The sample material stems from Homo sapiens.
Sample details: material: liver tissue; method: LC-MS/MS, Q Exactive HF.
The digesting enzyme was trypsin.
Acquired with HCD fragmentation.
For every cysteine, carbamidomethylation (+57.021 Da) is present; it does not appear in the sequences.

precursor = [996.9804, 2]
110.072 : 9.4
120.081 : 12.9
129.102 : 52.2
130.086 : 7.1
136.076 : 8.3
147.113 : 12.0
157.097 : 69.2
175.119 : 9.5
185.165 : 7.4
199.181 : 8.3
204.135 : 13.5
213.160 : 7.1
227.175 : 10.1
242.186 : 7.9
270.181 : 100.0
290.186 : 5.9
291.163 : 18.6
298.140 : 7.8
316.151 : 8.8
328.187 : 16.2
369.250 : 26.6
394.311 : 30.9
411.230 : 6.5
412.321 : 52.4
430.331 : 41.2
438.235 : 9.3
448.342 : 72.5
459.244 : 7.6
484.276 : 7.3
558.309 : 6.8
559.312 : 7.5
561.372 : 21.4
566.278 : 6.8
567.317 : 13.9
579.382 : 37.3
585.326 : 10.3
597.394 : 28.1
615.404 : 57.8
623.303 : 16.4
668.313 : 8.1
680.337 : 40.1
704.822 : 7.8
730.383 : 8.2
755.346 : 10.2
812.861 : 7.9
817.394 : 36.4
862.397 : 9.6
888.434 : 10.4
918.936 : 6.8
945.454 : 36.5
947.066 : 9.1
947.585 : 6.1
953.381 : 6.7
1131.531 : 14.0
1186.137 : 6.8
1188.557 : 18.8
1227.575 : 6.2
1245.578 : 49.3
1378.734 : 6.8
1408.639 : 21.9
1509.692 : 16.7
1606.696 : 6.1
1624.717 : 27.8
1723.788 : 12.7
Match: [+43.0058]-IIVDTYGGWGAHGGGAFSGK [99%]
Mods: carbamylation on the N-terminus
Molecular formula: C90H129N25O27
Calculated monoisotopic mass: 1991.9490 Da
Explained intensity: 62%
Observed mass: 1991.946 Da
Fragment assignments: 147.113 y_1; 204.135 y_2; 291.163 y_3; 438.235 y_4; 680.337 y_8; 817.394 y_9; 888.434 y_10; 945.454 y_11; 1131.531 y_12; 1188.557 y_13; 1245.578 y_14; 1408.639 y_15; 704.822 y_15++; 1509.692 y_16; 755.346 y_16++; 1624.717 y_17; 812.861 y_17++; 1723.788 y_18; 862.397 y_18++; 918.936 y_19++; 157.097 b_1; 270.181 b_2; 369.250 b_3; 484.276 b_4; 585.326 b_5; 130.086 y_1-NH3; 1227.575 y_14-H2O; 1606.696 y_17-H2O; 567.317 b_5-H2O; 730.383 b_6-H2O; 129.102 a_1; 242.186 a_2; 185.165 int. IV-CO; 213.160 int. IV; 298.140 int. VDT-H2O; 316.151 int. VDT; 328.187 int. IVD; 110.072 immonium H; 120.081 immonium F; 136.076 immonium Y